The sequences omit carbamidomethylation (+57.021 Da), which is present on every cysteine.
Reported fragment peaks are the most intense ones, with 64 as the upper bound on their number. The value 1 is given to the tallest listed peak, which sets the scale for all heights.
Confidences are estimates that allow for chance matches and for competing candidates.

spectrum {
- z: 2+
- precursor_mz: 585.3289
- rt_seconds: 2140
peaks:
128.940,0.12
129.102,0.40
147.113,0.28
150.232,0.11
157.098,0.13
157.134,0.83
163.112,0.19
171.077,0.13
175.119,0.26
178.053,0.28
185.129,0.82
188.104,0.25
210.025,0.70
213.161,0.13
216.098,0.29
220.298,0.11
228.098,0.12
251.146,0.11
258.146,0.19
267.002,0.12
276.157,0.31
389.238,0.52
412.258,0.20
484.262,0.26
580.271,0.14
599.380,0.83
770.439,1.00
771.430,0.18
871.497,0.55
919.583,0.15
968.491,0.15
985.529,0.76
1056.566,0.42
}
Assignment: LANTGNPIIEK - 99%
Modified residues: none
Formula: C51H88N14O17
Calculated mass: 1168.6452 Da
Precursor error: -1.7 ppm
Intensity explained: 71%
Observed mass: 1168.643 Da
Order not shown by the fragments: G5-N6, P7-I8
Annotated peaks:
147.113 y1+
276.157 y2+
389.238 y3+
599.380 y5+
770.439 y7+
871.497 y8+
985.529 y9+
1056.566 y10+
185.129 b2+
129.102 y1-H2O+
258.146 y2-H2O+
968.491 y9-NH3+
484.262 y9-H2O++
157.134 a2+
188.104 internal NT-CO
216.098 internal NT

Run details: The peptides come from proteins digested with trypsin. MS/MS on Q Exactive, fragmentation by HCD.